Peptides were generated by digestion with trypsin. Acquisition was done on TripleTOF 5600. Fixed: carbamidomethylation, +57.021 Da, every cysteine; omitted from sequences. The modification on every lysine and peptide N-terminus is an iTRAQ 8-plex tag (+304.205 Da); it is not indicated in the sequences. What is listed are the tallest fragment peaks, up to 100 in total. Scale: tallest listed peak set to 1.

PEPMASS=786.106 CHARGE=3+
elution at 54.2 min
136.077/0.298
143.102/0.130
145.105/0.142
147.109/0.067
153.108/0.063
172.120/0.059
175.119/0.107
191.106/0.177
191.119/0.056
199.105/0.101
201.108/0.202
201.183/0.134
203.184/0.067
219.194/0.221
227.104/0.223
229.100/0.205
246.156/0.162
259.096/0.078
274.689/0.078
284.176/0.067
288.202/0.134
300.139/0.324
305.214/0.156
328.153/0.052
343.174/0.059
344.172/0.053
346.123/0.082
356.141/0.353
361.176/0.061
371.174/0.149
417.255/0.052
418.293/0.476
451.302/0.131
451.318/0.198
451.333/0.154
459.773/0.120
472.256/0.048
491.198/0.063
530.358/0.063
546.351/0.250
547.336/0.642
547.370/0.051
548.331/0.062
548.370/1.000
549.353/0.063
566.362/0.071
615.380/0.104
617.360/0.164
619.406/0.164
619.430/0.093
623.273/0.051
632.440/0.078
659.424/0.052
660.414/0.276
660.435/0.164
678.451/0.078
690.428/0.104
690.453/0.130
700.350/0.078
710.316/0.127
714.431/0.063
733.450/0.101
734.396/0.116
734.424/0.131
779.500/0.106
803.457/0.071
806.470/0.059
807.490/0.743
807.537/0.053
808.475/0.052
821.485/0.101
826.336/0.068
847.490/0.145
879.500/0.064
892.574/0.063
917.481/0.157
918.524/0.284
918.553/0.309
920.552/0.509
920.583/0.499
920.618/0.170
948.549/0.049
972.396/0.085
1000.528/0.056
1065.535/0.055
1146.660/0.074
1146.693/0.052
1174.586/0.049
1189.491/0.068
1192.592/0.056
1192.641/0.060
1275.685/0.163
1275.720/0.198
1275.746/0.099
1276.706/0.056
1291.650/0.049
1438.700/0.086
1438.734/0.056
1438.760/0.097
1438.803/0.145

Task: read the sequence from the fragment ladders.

The 3+ precursor ion, m/z 786.106, has neutral mass 2355.296 Da.

For the y series, read from the C-terminus and start from water plus a proton (19.018):
y1 451.318: +432.300 = K(+304.21)
y2 548.370: +97.052 = P
y3 619.406: +71.036 = A
y4 690.453: +71.047 = A
y5 821.485: +131.032 = M
y6 918.524: +97.039 = P
Final y -> MH+: 1437.78 = an unread stretch

b ions: N-terminus first, starting mass one proton (1.007):
b1 418.293: +417.286 = L/I with the terminal +304.21
b2 547.336: +129.043 = E
b3 660.414: +113.078 = L/I
b4 807.490: +147.076 = F
b5 920.583: +113.093 = L/I
b7 1146.660: +226.077 = perhaps E + P (order unknown)
b8 1275.720: +129.060 = E

From b 1275.720, y 918.524 and the neutral mass: 163.07 = Y

Together the steps give LELFL<gap 226.077>EYPMAAPK, with each open stretch written as its mass. L stands for leucine or isoleucine, which have the same mass.

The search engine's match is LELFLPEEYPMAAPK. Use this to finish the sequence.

The gap of 226.077 is PE, calculated 226.095.
Whole peptide: calculated 2355.301 Da, measured 2355.296.

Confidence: 0.99
Peak identities: 136.077 [imm(Y)], 274.689 [y2(2+)], 300.139 [internal PMA], 305.214 [cleaved tag], 371.174 [internal PMAA], 418.293 [b1], 451.318 [y1], 459.773 [y6(2+)], 530.358 [y2-18], 547.336 [b2], 548.370 [y2], 619.406 [y3], 632.440 [a3], 660.414 [b3], 690.453 [y4], 779.500 [a4], 807.490 [b4], 821.485 [y5], 892.574 [a5], 918.524 [y6], 920.583 [b5], 1146.660 [b7], 1192.641 [y8-18], 1275.720 [b8], 1438.760 [b9]